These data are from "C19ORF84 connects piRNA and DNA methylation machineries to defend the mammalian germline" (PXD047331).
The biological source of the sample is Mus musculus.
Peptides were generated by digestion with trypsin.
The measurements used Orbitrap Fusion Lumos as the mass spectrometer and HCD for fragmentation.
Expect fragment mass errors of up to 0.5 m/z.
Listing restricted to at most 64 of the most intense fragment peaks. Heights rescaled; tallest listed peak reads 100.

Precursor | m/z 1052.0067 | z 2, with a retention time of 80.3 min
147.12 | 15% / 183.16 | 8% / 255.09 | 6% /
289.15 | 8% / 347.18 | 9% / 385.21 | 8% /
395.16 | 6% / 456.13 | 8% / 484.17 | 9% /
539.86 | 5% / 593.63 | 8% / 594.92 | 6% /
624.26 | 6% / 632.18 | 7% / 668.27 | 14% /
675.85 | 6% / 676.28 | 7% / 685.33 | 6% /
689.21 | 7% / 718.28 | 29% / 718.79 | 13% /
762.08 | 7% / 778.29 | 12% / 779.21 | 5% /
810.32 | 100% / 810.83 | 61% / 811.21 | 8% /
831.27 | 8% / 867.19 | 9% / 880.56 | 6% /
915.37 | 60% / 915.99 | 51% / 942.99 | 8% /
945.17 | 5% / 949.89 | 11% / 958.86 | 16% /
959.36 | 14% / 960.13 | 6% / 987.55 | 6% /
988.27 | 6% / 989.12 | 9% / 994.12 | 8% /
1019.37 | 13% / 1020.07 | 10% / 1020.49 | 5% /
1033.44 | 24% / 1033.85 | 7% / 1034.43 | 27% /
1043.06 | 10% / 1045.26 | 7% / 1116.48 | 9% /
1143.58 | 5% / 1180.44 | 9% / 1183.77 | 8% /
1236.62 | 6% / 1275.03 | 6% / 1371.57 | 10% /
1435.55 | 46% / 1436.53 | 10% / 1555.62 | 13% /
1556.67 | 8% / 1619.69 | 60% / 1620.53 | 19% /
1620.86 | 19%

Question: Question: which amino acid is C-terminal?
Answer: K, lysine.

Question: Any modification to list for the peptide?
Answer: Yes. Mods: oxidation on M11.

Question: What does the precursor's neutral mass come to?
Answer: 2101.999 Da, where the mass equals 2 times (m/z − 1.00728).

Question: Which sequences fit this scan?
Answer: VSSPLPSPSAM[Oxidation]SDAANSQAAAK
Conf.: 99%
Other contenders: none in contention

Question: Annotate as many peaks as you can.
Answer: y(1) 147.12 | y(3) 289.15 | b(5) 484.17 | b(7) 668.27 | y(7) 689.21 | y(15) 2+ 718.28 | y(16) 2+ 762.08 | y(17) 2+ 810.32 | y(9) 831.27 | y(18) 2+ 867.19 | y(19) 2+ 915.37 | y(20)-H2O 2+ 949.89 | y(20) 2+ 958.86 | y(11) 1033.44 | p-H2O 2+ 1043.06 | y(12) 1180.44 | y(15) 1435.55 | y(15) isotope 1436.53 | y(17) 1619.69 | y(17) isotope 1620.53

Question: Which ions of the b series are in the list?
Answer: b5 and b7.

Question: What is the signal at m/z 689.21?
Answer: The m/z 689.21 peak is y(7), meaning the last 7 residues (NSQAAAK), charge 1+.

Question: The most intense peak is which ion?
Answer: m/z 810.32 is assigned as y(17) 2+, that is, the last 17 residues (PSPSAMSDAANSQAAAK), charge 2+.

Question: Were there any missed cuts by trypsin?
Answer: Count: 0.